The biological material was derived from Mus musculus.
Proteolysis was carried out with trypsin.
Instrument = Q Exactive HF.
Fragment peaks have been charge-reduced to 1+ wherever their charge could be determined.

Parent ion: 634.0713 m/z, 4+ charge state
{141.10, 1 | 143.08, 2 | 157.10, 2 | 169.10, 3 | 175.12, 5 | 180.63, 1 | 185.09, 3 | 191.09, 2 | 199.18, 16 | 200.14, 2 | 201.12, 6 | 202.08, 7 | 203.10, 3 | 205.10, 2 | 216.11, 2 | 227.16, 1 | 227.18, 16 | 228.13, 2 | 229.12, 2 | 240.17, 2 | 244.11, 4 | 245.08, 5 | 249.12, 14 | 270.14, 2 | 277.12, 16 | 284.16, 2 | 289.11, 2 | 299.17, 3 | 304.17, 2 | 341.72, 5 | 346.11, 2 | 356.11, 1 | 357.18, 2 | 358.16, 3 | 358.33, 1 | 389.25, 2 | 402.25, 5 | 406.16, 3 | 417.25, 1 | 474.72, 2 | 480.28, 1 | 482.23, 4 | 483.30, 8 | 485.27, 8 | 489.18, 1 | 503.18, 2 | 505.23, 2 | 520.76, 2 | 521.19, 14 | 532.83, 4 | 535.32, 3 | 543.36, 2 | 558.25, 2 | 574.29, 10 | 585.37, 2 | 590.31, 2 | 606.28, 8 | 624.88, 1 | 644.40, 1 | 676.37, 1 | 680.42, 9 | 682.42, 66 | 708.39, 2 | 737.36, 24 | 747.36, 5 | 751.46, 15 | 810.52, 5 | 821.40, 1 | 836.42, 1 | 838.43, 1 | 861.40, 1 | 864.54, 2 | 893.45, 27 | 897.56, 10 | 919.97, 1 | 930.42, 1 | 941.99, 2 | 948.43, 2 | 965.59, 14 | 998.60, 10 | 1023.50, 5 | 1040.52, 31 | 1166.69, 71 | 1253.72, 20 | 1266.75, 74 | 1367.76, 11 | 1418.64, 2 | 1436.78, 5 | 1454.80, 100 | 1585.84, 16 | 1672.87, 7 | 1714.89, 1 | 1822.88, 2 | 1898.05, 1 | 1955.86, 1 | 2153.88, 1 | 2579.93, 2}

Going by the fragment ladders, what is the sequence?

Precursor m/z 634.0713 at 4+ works out to 2532.256 Da neutral mass.

y ladder, starting at 19.018 for water plus a proton, read from the C-terminus:
y1 175.12: +156.10 = R
y3 389.25: +214.13 = a mass that would fit L/I + T
y5 585.37: +196.12 = a mass that would fit P + V
y6 682.42: +97.05 = P
y7 810.52: +128.10 = K
y8 897.56: +87.04 = S
y9 998.60: +101.04 = T
y11 1166.69: +168.09 = a mass that would fit A + P
y12 1253.72: +87.03 = S
y13 1367.76: +114.04 = N
y14 1454.80: +87.04 = S
y15 1585.84: +131.04 = M
y16 1672.87: +87.03 = S
The whole peptide (MH+) lies 860.39 above the last y ion, matching a gap, not read here

The b ladder begins at 1.007 (a proton) and is read from the N-terminus:
b2 277.12: +276.11 = a mass that would fit E + F
b3 406.16: +129.04 = E
b4 521.19: +115.03 = D
b6 747.36: +226.17 = possibly L/I + L/I
b7 861.40: +114.04 = N
b8 948.43: +87.03 = S

These steps get as far as <276.11>ED<226.17>NSMSNS<168.09>TSKP<196.12><214.13>R, leaving the gaps open.

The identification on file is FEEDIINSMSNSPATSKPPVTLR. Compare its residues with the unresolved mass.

The gap of 276.11 is FE, calculated 276.111.
The gap of 226.17 is II, calculated 226.168.
The gap of 168.09 is PA, calculated 168.090.
The gap of 196.12 is PV, calculated 196.121.
The gap of 214.13 is TL, calculated 214.132.
Its calculated mass is 2532.253 Da, and the precursor gives 2532.256.

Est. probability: 99%
Fragment annotation: 1454.80 -> y14; 1166.69 -> y11; 682.42 -> y6; 1253.72 -> y12; 199.18 -> internal II-28; 1585.84 -> y15; 277.12 -> b2; 227.18 -> internal II; 521.19 -> b4; 249.12 -> a2; 1367.76 -> y13; 897.56 -> y8; 998.60 -> y9; 485.27 -> internal PATSK; 202.08 -> internal NS; 1672.87 -> y16; 201.12 -> internal VT; 747.36 -> b6; 245.08 -> internal ED; 810.52 -> y7; 1436.78 -> y14-18; 341.72 -> y6^2+; 175.12 -> y1; 406.16 -> b3; 169.10 -> internal PA; 185.09 -> internal SP; 358.16 -> internal EDI; 535.32 -> y10^2+; 948.43 -> b8; 228.13 -> internal IN; 200.14 -> internal IN-28; 503.18 -> b4-18; 229.12 -> internal DI; 585.37 -> y5; 270.14 -> internal PAT; 389.25 -> y3; 357.18 -> internal SPAT; 157.10 -> internal SP-28; 289.11 -> internal SNS; 941.99 -> y18-17^2+; 861.40 -> b7; 930.42 -> b8-18; 141.10 -> internal PA-28